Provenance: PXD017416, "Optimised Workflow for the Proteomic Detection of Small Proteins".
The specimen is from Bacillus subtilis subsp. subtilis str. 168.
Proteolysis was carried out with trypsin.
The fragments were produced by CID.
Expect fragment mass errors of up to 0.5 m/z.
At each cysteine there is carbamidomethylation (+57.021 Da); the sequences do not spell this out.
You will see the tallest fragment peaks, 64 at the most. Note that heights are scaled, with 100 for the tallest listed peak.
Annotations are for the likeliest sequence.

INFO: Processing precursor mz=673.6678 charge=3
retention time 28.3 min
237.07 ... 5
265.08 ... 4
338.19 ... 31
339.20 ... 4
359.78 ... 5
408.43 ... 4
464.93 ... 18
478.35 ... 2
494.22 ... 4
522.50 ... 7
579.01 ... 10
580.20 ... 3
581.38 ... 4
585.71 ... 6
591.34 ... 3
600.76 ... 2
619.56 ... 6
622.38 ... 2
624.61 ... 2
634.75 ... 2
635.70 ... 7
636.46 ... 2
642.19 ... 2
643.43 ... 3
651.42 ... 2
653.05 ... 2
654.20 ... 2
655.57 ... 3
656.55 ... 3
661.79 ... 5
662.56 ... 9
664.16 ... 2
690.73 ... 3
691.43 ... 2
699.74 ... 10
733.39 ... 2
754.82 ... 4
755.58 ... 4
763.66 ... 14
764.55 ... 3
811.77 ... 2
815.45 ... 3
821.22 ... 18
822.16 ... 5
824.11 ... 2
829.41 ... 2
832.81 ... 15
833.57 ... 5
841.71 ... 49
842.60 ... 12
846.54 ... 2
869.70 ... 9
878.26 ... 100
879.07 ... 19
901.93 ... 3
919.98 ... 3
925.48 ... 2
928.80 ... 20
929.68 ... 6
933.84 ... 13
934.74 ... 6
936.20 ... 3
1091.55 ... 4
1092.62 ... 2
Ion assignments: 878.26: y14(2+) | 841.71: b14(2+) | 338.19: y2 | 928.80: y15(2+) | 821.22: y13(2+) | 464.93: y7(2+) | 832.81: b14-H2O(2+) or b14-NH3(2+) | 763.66: y12(2+) | 579.01: y9(2+) | 699.74: y11(2+) | 522.50: y8(2+) | 237.07: a2 | 494.22: b4 | 581.38: y4 | 265.08: b2 | 1091.55: b9 | 815.45: y6 | 1092.62: b9 13C
Top candidate: YTNDQQILDLPHKDYR (very strong, 99%)
Calculated mass: 2017.9858 Da; Precursor error: -2.1 ppm; Cleavages seen: 11 of 15; From protein: Glyceraldehyde-3-phosphate dehydrogenase 1 (gapA, P09124); Residues: 181-196; Observed mass: 2017.982 Da; Termini: one end was not made by the enzyme